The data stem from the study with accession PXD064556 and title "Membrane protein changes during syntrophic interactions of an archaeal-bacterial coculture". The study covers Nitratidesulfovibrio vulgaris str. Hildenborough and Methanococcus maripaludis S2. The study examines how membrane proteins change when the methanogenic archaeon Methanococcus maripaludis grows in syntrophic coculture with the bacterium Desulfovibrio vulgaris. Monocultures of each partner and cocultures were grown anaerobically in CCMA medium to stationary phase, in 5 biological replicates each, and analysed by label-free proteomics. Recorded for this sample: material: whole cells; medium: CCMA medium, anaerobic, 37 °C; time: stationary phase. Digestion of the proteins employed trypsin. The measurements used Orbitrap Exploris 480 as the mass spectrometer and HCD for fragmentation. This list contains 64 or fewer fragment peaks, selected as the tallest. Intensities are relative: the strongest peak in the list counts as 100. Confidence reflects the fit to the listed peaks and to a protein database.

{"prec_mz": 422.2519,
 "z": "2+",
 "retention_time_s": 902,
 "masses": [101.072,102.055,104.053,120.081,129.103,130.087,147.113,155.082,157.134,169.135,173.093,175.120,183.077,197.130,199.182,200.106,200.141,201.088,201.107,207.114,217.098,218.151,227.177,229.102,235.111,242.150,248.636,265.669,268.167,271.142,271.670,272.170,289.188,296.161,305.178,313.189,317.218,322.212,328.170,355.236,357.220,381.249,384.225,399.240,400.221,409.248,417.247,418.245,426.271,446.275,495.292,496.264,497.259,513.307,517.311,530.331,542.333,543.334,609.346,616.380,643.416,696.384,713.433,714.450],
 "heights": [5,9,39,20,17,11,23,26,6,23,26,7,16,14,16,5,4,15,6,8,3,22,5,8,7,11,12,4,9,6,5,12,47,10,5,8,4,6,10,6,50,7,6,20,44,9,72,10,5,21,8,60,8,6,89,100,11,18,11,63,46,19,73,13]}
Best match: EALLQAAK
ID confidence: very strong
Calculated monoisotopic mass: 842.4862 Da
Precursor mass error: +3.6 ppm
Backbone bonds with an ion: 7 of 7
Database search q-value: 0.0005
Protein match: Transcriptional regulator, TetR family (DVU_1690, Q72BE6)
Position in protein: 5-12
Neutral mass: 842.489 Da
Order taken from the database: none
Marked peaks: 101.072 is imm(Q); 102.055 is a1; 129.103 is y1-H2O; 130.087 is y1-NH3; 147.113 is y1; 173.093 is a2; 183.077 is b2-H2O; 200.141 is y2-H2O; 201.088 is b2; 218.151 is y2; 265.669 is y5++; 271.142 is QAA internal; 289.188 is y3; 296.161 is b3-H2O; 313.189 is LQA internal; 322.212 is y6++; 355.236 is LLQ internal; 384.225 is LQAA internal; 399.240 is y4-H2O; 400.221 is y4-NH3; 409.248 is b4-H2O; 417.247 is y4; 426.271 is ALLQ internal; 513.307 is y5-NH3; 530.331 is y5; 643.416 is y6; 714.450 is y7